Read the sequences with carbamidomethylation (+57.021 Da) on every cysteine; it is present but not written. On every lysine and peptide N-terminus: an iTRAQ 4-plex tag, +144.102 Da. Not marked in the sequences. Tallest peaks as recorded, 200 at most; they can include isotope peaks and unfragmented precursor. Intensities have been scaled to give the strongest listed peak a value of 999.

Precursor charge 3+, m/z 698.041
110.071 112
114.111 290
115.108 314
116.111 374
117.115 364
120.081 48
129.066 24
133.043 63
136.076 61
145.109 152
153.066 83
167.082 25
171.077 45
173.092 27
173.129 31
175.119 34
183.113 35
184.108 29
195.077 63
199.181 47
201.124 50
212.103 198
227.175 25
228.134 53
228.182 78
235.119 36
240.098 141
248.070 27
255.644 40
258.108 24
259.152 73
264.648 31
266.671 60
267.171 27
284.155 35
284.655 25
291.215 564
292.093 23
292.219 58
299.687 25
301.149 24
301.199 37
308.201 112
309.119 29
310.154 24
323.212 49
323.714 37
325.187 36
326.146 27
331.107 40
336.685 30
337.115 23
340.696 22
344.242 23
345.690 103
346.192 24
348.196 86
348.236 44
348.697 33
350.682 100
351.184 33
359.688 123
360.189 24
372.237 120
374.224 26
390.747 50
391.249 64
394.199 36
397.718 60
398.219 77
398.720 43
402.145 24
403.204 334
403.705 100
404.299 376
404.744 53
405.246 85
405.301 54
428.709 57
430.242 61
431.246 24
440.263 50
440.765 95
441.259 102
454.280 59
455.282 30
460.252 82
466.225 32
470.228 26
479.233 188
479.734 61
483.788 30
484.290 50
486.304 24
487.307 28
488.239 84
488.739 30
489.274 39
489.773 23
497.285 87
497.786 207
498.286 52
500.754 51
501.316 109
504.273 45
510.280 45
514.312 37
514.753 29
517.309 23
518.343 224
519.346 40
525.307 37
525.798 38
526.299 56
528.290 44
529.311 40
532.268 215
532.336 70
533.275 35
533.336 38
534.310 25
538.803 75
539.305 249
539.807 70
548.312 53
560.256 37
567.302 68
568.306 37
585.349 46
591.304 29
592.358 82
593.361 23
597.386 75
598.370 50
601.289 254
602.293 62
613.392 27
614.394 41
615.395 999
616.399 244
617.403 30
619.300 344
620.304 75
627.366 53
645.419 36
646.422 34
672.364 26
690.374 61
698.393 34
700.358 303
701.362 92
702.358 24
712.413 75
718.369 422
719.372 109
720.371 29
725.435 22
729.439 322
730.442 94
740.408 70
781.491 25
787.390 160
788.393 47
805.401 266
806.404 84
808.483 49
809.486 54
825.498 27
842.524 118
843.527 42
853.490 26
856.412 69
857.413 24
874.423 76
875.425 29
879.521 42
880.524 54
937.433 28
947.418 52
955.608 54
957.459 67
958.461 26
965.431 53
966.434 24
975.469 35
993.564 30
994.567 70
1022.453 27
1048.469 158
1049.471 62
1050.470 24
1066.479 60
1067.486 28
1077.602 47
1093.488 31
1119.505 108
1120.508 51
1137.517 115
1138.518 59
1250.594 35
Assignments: 291.215 = y1 +K | 404.299 = y2 +L | 518.343 = y3 +N | 615.395 = y4 +P | 308.201 = y4++ | 729.439 = y5 +N | 842.524 = y6 +L | 955.608 = y7 +L | 259.152 = b1 +N | 372.237 = b2 +L | 532.268 = b3 +C | 619.300 = b4 +S | 718.369 = b5 +V | 805.401 = b6 +S | 965.431 = b7 +C | 1066.479 = b8 +T | 1137.517 = b9 +A | 1250.594 = b10 +L | 501.316 = y3-NH3 | 597.386 = y4-H2O | 598.370 = y4-NH3 | 299.687 = y4-NH3++ | 712.413 = y5-NH3 | 825.498 = y6-NH3 | 601.289 = b4-H2O | 700.358 = b5-H2O | 787.390 = b6-H2O | 947.418 = b7-H2O | 1048.469 = b8-H2O | 1119.505 = b9-H2O | 344.242 = a2 | 504.273 = a3 | 591.304 = a4 | 690.374 = a5 | 937.433 = a7 | 173.092 = TA internal | 184.108 = NP-CO internal | 199.181 = LL-CO internal | 212.103 = NP internal | 227.175 = LL internal | 228.134 = LN internal | 248.070 = CS internal | 325.187 = LNP internal | 326.146 = NPN internal | 133.043 = imm(C(cam)) | 145.109 = tag ion | 114.111 = reporter | 115.108 = reporter | 116.111 = reporter | 117.115 = reporter | 292.219 = y1 isotope | 405.301 = y2 isotope | 519.346 = y3 isotope | 533.275 = b3 isotope | 602.293 = b4-H2O isotope | 616.399 = y4 isotope | 617.403 = y4 2nd isotope | 620.304 = b4 isotope | 701.362 = b5-H2O isotope | 719.372 = b5 isotope | 720.371 = b5 2nd isotope | 730.442 = y5 isotope | 788.393 = b6-H2O isotope | 806.404 = b6 isotope | 843.527 = y6 isotope | 966.434 = b7 isotope | 1049.471 = b8-H2O isotope | 1050.470 = b8-H2O 2nd isotope | 1067.486 = b8 isotope | 1120.508 = b9-H2O isotope | 1138.518 = b9 isotope
Rank 1: NLCSVSCTALLNPNLK
Reliability: 0.99
Modified residues: only the fixed ones | Theoretical neutral mass: 2091.1060 Da | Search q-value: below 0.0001 | Taxon: Mus musculus | Observed mass: 2091.101 Da | Residues whose order the peaks leave open: none

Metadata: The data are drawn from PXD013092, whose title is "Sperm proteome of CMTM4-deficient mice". organism=Mus musculus. Recorded for this sample: material: sperm; itraq mix: Cmtm4 knockout and wild type. Digest: trypsin. Instrument for these spectra: Q Exactive.